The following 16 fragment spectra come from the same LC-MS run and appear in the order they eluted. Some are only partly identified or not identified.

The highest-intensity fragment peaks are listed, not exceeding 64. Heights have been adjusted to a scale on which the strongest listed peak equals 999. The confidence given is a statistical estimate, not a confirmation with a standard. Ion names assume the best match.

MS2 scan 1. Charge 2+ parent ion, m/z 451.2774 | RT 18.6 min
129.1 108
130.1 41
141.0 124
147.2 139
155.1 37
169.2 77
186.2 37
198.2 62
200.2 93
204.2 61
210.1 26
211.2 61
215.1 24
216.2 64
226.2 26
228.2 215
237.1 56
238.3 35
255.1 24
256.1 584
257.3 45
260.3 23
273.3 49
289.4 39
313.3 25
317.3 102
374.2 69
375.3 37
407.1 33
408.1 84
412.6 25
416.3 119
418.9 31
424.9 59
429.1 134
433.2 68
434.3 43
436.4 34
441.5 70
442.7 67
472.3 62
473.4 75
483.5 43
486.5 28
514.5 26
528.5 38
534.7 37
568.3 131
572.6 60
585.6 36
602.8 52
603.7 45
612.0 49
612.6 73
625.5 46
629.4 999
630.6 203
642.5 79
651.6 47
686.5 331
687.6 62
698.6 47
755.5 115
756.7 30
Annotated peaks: none
Sequence: no confident match

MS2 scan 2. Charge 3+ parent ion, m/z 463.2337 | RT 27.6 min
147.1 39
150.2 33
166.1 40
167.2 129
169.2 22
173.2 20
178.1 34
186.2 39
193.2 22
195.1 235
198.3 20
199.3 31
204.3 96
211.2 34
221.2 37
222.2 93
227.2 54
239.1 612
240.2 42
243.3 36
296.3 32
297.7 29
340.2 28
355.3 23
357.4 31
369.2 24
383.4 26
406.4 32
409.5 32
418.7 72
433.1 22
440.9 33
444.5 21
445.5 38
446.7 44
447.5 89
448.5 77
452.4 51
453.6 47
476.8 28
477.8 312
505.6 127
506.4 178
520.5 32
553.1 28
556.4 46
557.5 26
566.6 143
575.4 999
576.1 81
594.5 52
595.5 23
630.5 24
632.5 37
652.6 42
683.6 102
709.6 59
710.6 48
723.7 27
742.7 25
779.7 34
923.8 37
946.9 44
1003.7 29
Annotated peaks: 409.5 (y3) | 594.5 (y4) | 709.6 (y5) | 355.3 (y5^2+) | 575.4 (y9^2+) | 239.1 (b2) | 222.2 (b2-NH3) | 447.5 (b4-H2O) | 211.2 (a2) | 566.6 (b5 or y9-H2O^2+) | 595.5 (y4 isotope)
Sequence: THPETLDK(cam)FDK
Confidence: low, 55%
Could also be: THPETLDKFD(cam)K [very low, 15%]

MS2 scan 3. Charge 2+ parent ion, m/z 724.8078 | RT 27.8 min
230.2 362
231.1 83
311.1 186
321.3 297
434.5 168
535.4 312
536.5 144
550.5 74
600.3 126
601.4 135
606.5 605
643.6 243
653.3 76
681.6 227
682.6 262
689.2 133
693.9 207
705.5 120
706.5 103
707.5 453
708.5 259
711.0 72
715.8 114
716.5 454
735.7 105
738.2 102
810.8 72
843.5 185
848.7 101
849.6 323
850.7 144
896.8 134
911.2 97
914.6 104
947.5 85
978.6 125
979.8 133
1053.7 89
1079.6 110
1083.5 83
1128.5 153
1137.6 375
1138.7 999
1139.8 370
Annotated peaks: 321.3 (y3) | 434.5 (y4) | 535.4 (y5) | 606.5 (y6) | 735.7 (y7) | 849.6 (y8) | 978.6 (y9) | 1138.7 (y10) | 643.6 (y11^2+) | 311.1 (b2) | 600.3 (b4) | 843.5 (b6) | 914.6 (b7) | 1128.5 (b9) | 715.8 (precursor-H2O^2+) | 536.5 (y5 isotope) | 850.7 (y8 isotope) | 1139.8 (y10 isotope)
Sequence: YM(ox)C(cam)ENQ(deam)ATISSK
Confidence: low, 60%
Could also be: YM(ox)C(cam)EN(deam)QATISSK [low, 40%]

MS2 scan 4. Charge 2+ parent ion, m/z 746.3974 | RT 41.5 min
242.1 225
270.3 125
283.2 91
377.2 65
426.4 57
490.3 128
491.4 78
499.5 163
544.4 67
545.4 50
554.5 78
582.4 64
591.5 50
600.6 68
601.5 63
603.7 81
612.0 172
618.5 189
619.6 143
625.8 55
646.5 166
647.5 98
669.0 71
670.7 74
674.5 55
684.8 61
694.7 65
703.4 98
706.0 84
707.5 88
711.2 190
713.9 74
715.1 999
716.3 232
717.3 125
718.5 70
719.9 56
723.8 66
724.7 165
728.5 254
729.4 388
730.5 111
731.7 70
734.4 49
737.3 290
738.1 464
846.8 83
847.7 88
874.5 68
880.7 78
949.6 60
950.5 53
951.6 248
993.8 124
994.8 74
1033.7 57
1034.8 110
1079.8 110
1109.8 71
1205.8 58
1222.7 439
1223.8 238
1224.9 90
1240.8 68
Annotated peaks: 490.3 (y5) | 618.5 (y6) | 993.8 (y9) | 1222.7 (y11) | 612.0 (y11^2+) | 270.3 (b2) | 499.5 (b4) | 646.5 (b5) | 874.5 (b7) | 600.6 (y6-H2O) | 728.5 (b6-NH3) | 994.8 (y9 isotope) | 1223.8 (y11 isotope)
Sequence: (cam)-VINDFVEKGTQGK
Confidence: low, 50%
Could also be: none

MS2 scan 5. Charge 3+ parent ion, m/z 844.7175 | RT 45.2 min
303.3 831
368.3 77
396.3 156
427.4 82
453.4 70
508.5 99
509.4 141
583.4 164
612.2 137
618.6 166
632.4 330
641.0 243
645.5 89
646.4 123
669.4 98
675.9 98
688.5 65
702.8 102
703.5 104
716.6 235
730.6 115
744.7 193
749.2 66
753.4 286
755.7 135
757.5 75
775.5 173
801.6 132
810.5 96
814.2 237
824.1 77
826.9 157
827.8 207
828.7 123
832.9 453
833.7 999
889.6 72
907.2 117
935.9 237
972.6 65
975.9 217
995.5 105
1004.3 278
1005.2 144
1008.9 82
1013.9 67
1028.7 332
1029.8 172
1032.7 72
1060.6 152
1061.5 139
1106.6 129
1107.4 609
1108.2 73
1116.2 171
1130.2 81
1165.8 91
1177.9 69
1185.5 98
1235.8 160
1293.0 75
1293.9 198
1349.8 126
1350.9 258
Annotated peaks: 303.3 (y3) | 618.6 (y6) | 755.7 (y7) | 1028.7 (y10) | 1165.8 (y11) | 583.4 (y11^2+) | 641.0 (y12^2+) | 814.2 (y16^2+) | 907.2 (y17^2+) | 1004.3 (y18^2+) | 1060.6 (y19^2+) | 1008.9 (b17^2+) | 396.3 (b3-NH3) | 508.5 (b4-H2O) | 509.4 (b4-NH3) | 703.5 (b5-NH3) | 1032.7 (b8-H2O) | 1106.6 (b19-H2O^2+) | 1029.8 (y10 isotope)
Sequence: QFHLH(cam)WGSSDDHGSEHTVDGVK
Confidence: low, 45%
Could also be: QFHLHWGSSDD(cam)HGSEHTVDGVK [very low, 15%]; QFHLHWGSSD(cam)DHGSEHTVDGVK [very low, 5%]; QFHLHWGSSDDH(cam)GSEHTVDGVK [very low, 5%]

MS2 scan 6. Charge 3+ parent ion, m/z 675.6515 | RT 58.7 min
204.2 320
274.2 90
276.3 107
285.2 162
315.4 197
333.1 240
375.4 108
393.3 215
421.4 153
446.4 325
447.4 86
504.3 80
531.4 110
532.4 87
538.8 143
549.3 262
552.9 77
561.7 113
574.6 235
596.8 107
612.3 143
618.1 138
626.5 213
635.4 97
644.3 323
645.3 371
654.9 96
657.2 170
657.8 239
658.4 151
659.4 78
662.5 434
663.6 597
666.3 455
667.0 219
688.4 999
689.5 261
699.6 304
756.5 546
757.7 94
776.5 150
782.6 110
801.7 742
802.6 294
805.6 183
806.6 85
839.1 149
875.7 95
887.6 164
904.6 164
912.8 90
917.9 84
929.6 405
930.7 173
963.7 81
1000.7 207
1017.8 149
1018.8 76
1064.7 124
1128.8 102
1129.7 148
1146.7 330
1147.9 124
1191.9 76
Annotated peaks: 276.3 (y2) | 375.4 (y3) | 699.6 (y6) | 756.5 (y7) | 645.3 (b6) | 805.6 (b7) | 635.4 (b11^2+) | 663.6 (b12^2+) | 875.7 (b16^2+) | 626.5 (b11-H2O^2+) | 654.9 (b12-H2O^2+) | 757.7 (y7 isotope) | 806.6 (b7 isotope)
Sequence: (carb)-AADKDTC(cam)FSTEGPNLVTR
Confidence: very low, 25%
Could also be: AADK(carb)DTC(cam)FSTEGPNLVTR [very low, 5%]

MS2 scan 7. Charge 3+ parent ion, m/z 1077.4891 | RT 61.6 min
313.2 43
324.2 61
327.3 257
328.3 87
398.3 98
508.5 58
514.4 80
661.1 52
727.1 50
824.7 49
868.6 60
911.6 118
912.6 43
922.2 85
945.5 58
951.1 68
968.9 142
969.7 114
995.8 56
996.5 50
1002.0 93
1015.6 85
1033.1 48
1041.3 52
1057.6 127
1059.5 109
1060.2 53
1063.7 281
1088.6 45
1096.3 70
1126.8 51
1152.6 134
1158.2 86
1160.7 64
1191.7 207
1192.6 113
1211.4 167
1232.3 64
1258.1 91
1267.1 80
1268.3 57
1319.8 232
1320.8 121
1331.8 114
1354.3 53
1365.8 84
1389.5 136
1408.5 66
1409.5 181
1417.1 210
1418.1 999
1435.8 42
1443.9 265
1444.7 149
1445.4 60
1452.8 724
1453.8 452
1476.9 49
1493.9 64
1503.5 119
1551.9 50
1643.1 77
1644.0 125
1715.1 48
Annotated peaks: 508.5 (y4) | 1191.7 (y9) | 1319.8 (y10) | 922.2 (y14^2+) | 1096.3 (y17^2+) | 1160.7 (y18^2+) | 1267.1 (y20^2+) | 1417.1 (y23^2+) | 945.5 (y23^3+) | 1452.8 (y24^2+) | 968.9 (y24^3+) | 1002.0 (y25^3+) | 327.3 (b3) | 398.3 (b4) | 911.6 (b9) | 1331.8 (b12) | 1158.2 (b20^2+) | 1059.5 (y8-NH3) | 1258.1 (y20-H2O^2+) | 1443.9 (y24-H2O^2+) | 912.6 (b9 isotope) | 1192.6 (y9 isotope) | 1320.8 (y10 isotope)
Sequence: (carb)-AIVAGDQNVEYKGTVWHKDC(cam)FTC(cam)SNC(cam)K
Confidence: very low, 35%
Could also be: none

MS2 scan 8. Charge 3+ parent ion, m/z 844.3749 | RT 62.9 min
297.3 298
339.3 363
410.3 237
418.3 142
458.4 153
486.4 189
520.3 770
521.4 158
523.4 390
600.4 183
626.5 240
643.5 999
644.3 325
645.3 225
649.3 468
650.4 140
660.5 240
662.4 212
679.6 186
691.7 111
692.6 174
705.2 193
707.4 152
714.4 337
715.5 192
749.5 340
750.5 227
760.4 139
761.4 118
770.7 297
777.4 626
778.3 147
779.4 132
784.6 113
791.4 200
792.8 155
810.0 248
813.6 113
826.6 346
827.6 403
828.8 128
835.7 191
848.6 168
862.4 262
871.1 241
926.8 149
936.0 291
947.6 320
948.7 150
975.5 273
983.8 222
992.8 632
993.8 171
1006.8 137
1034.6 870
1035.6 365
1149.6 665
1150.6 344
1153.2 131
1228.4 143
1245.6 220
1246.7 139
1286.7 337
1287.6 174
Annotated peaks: none
Sequence: no reliable match

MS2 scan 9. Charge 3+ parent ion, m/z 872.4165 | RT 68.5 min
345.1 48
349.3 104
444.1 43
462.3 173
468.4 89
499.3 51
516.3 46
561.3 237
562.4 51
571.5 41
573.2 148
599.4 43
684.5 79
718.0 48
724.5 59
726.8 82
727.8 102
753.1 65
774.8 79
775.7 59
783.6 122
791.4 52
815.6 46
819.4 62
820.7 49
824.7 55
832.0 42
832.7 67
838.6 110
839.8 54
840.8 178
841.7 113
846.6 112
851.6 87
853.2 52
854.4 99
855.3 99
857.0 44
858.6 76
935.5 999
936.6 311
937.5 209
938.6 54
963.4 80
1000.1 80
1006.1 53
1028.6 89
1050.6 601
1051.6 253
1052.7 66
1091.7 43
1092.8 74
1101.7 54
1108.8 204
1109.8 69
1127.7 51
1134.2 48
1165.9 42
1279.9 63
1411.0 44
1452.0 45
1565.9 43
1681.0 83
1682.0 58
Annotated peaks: 349.3 (y3) | 462.3 (y4) | 724.5 (y6) | 838.6 (y7) | 935.5 (y8) | 468.4 (y8^2+) | 1050.6 (y9) | 1108.8 (b9) | 726.8 (b13^2+) | 1565.9 (b14) | 783.6 (b14^2+) | 1681.0 (b15) | 1134.2 (b20^2+) | 561.3 (y5 or b15^3+) | 839.8 (y7 isotope) | 936.6 (y8 isotope) | 1051.6 (y9 isotope) | 1109.8 (b9 isotope) | 1682.0 (b15 isotope)
Sequence: TDLNHENLK(carb)GGDDLDPNYVLSSR
Confidence: fairly high, 90%
Could also be: none
Mass error: +0.7 ppm | Bond coverage: 8 of 22

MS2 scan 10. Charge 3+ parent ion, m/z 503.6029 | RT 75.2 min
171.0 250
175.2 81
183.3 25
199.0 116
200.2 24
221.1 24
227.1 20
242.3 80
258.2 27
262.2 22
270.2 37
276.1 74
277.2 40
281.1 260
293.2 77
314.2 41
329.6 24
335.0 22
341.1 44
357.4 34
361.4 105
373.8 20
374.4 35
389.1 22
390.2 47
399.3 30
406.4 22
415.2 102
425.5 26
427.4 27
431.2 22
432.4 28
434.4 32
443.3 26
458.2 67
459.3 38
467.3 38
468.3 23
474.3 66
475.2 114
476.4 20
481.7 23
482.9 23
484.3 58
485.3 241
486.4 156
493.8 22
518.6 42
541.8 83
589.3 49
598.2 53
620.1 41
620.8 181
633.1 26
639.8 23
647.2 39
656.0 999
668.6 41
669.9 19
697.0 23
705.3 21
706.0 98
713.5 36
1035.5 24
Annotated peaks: 175.2 (y1) | 262.2 (y2) | 361.4 (y3) | 474.3 (y4) | 485.3 (y9^2+) | 541.8 (y10^2+) | 656.0 (y12^2+) | 199.0 (b2) | 314.2 (b3) | 427.4 (b4) | 1035.5 (b10) | 171.0 (a2)
Sequence: VVDLLATDADIVSR + a sodium ion in place of a proton (+21.982 Da) (site open)
Confidence: fairly high, 90%
Could also be: none

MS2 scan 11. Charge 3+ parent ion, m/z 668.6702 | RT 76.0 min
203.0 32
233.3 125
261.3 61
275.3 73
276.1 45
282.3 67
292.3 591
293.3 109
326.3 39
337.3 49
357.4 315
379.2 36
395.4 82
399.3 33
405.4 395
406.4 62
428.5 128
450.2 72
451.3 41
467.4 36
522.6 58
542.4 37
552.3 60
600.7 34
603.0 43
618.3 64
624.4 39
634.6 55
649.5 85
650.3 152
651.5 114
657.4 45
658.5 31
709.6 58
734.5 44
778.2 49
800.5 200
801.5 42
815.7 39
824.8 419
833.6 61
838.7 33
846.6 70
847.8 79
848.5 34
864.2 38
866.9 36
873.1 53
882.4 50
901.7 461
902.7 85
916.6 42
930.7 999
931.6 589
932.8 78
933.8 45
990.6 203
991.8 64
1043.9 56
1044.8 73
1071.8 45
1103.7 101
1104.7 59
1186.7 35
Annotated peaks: 357.4 (y3) | 428.5 (y4) | 800.5 (y7) | 901.7 (y8) | 1071.8 (y10) | 846.6 (b8) | 467.4 (b9^2+) | 990.6 (b10) | 1103.7 (b11) | 603.0 (b12^2+) | 824.8 (b16^2+) | 873.1 (b17^2+) | 1186.7 (b12-H2O) | 261.3 (a2) | 902.7 (y8 isotope) | 991.8 (b10 isotope) | 1104.7 (b11 isotope)
Sequence: (fo)-IFNSGADLSGITEENAPLK
Confidence: low, 40%
Could also be: IFNS(fo)GADLSGITEENAPLK [very low, 25%]; IFNSGADLS(fo)GITEENAPLK [very low, 25%]

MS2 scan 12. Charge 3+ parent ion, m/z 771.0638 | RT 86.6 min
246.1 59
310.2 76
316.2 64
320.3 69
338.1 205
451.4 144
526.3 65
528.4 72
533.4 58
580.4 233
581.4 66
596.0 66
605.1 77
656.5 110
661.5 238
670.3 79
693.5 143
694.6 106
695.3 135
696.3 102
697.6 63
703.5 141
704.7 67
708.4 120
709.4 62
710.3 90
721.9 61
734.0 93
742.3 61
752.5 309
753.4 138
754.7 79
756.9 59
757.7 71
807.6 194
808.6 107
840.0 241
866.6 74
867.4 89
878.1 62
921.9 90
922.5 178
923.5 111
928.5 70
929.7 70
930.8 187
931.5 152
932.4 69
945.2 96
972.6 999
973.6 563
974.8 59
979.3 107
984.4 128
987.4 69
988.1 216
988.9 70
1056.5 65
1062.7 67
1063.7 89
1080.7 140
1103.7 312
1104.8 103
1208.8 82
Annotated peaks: 661.5 (y6) | 972.6 (y9) | 1103.7 (y10) | 695.3 (y13^2+) | 752.5 (y14^2+) | 987.4 (y18^2+) | 922.5 (b8) | 1080.7 (b10) | 1208.8 (b11) | 605.1 (b11^2+) | 316.2 (y2-NH3) | 1062.7 (b10-H2O) | 596.0 (b11-H2O^2+) | 930.8 (y17^2+ or b18-H2O^2+) | 923.5 (b8 isotope) | 973.6 (y9 isotope) | 1104.8 (y10 isotope)
Sequence: (carb)-ASHLELNNGTKMPTLGLGTWK
Confidence: medium, 65%
Could also be: none

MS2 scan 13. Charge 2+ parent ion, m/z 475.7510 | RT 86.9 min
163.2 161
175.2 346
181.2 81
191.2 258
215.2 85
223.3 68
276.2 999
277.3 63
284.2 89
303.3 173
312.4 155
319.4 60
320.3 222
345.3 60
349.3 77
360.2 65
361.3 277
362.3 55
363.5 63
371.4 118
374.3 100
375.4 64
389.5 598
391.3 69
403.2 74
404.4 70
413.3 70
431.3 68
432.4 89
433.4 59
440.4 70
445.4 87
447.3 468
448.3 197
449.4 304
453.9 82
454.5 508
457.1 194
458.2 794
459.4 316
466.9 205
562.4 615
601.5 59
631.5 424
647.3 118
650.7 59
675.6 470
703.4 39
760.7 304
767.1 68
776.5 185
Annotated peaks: 175.2 (y1) | 276.2 (y2) | 389.5 (y3) | 631.5 (y5) | 760.7 (y6) | 191.2 (b1) | 320.3 (b2) | 449.4 (b3) | 562.4 (b4) | 675.6 (b5) | 776.5 (b6) | 371.4 (y3-H2O) | 431.3 (b3-H2O) | 163.2 (a1) | 466.9 (precursor-H2O^2+)
Sequence: (carb)-FEEILTR
Confidence: fairly high, 90%
Could also be: none
Mass error: +0.6 ppm | Bond coverage: 6 of 6

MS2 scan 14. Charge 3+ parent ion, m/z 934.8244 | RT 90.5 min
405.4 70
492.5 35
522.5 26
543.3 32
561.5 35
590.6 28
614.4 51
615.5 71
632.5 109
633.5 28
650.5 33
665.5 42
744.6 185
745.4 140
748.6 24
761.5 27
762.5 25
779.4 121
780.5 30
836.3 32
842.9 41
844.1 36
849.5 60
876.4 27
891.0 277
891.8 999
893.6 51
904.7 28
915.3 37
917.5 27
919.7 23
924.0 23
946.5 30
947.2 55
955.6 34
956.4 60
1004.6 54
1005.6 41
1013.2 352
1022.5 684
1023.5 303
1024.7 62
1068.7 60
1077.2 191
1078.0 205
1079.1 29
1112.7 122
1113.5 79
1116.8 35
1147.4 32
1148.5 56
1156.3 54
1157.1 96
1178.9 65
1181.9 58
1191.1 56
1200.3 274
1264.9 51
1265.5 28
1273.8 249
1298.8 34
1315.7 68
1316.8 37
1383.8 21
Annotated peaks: 665.5 (y6) | 1178.9 (y10) | 744.6 (y13^2+) | 891.0 (y16^2+) | 955.6 (y17^2+) | 1077.2 (y19^2+) | 1112.7 (y20^2+) | 1156.3 (y21^2+) | 405.4 (b3) | 492.5 (b4) | 650.5 (b6) | 779.4 (b7) | 1022.5 (b9) | 1315.7 (b12) | 632.5 (b6-H2O) | 876.4 (b8-NH3) | 633.5 (b6-H2O isotope) | 780.5 (b7 isotope) | 1023.5 (b9 isotope) | 1316.8 (b12 isotope)
Sequence: (cam)-SLFSSAENEPPVPLVGNWRPPQPVK
Confidence: medium, 70%
Could also be: none

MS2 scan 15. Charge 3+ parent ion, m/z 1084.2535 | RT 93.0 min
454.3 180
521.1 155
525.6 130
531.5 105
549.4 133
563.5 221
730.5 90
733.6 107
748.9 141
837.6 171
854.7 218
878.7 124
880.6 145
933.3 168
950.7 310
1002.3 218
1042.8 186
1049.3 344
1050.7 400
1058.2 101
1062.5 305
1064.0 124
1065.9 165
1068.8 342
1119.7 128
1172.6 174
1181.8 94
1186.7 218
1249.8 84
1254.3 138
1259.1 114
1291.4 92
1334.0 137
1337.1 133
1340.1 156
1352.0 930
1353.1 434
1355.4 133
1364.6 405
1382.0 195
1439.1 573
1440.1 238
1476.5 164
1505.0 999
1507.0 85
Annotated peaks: 454.3 (y4) | 525.6 (y5) | 854.7 (y8) | 1068.8 (y10) | 1352.0 (y13) | 1340.1 (b12) | 950.7 (b18^2+) | 1249.8 (b24^2+) | 837.6 (y8-NH3) | 1334.0 (y13-H2O) | 563.5 (b4 or b10^2+) | 1064.0 (y21^2+ or b20^2+) | 1439.1 (y14 or b13) | 1353.1 (y13 isotope)
Sequence: (cam)-KYTLPPGVDPTLVSSSLSPEGTLTVEAPLPK
Confidence: very low, 25%
Could also be: K(cam)YTLPPGVDPTLVSSSLSPEGTLTVEAPLPK [very low, 5%]

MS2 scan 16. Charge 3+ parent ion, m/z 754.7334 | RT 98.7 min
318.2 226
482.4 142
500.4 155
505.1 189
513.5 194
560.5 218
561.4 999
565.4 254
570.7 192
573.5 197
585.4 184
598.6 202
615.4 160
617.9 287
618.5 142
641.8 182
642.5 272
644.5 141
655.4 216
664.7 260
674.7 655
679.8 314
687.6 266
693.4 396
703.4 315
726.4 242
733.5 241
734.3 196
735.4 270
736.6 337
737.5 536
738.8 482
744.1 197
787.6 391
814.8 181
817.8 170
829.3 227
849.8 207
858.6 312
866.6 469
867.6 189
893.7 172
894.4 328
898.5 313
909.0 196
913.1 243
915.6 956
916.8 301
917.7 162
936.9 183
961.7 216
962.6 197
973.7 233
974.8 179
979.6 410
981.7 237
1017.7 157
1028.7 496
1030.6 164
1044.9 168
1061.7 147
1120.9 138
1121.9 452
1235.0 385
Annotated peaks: 318.2 (y3) | 560.5 (y5) | 787.6 (y7) | 858.6 (y8) | 915.6 (y9) | 1028.7 (y10) | 693.4 (b6) | 894.4 (b8) | 505.1 (b9^2+) | 561.4 (b10^2+) | 617.9 (b11^2+) | 909.0 (b17^2+) | 674.7 (b12^2+ or y6) | 916.8 (y9 isotope)
Sequence: (carb)-GHLDNISNNLLIGAINIENGK
Confidence: medium, 65%
Could also be: none

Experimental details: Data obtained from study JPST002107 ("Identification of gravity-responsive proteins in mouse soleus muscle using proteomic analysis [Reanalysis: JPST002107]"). The origin of the sample is Mus musculus. The sample: strain: C57BL/6J; material: soleus muscle; treatment: spaceflight. The digestion used trypsin. For these measurements the instrument was LTQ Orbitrap Elite. Expect fragment mass errors of up to 0.5 m/z.